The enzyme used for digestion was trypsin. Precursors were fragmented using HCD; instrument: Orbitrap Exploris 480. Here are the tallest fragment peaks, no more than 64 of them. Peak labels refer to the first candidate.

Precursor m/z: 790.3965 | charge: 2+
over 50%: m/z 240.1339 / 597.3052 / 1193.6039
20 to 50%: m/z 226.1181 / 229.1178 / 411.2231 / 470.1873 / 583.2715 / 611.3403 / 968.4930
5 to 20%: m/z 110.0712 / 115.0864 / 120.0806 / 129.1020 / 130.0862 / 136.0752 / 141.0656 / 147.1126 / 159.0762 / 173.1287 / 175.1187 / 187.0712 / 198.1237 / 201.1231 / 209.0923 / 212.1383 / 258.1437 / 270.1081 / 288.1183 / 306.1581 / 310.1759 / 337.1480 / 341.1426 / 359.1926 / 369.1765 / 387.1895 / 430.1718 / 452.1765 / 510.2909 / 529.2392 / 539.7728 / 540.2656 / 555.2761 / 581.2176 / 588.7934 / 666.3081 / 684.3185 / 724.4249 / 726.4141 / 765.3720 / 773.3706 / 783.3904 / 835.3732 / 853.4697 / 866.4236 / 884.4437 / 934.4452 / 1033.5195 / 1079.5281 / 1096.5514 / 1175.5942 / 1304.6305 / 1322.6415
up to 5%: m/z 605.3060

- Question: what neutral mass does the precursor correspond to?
  1578.778 Da, i.e. (m/z − 1.00728) × 2.

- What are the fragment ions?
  [(1193.6039, "y10"), (240.1339, "b3-H2O"), (597.3052, "y10(2+)"), (968.4930, "y8"), (611.3403, "y5"), (411.2231, "y3"), (470.1873, "int EPQD"), (229.1178, "int VE"), (226.1181, "int PQ"), (583.2715, "int PQDEI"), (147.1126, "y1"), (1096.5514, "y9"), (310.1759, "y2"), (724.4249, "y6"), (258.1437, "b3"), (201.1231, "int TV"), (341.1426, "int PQD"), (588.7934, "y10-NH3(2+)"), (129.1020, "y1-H2O"), (853.4697, "y7"), (159.0762, "b2"), (510.2909, "y4"), (684.3185, "int PQDEIT"), (359.1926, "a4"), (136.0752, "Imm-Y"), (1079.5281, "y9-NH3"), (387.1895, "b4"), (1322.6415, "y11"), (1304.6305, "y11-H2O"), (369.1765, "b4-H2O"), (173.1287, "int TV-CO"), (540.2656, "y9-NH3(2+)"), (141.0656, "b2-H2O"), (539.7728, "y9-H2O(2+)"), (130.0862, "y1-NH3"), (198.1237, "int PQ-CO"), (1175.5942, "y10-H2O")]

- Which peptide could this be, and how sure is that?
  * GTVEPQDEITVTYK (99%)

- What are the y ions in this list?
  y1, y2, y3, y4, y5, y6, y7, y8, y9, y10 and y11.

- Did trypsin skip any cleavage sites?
  None were missed.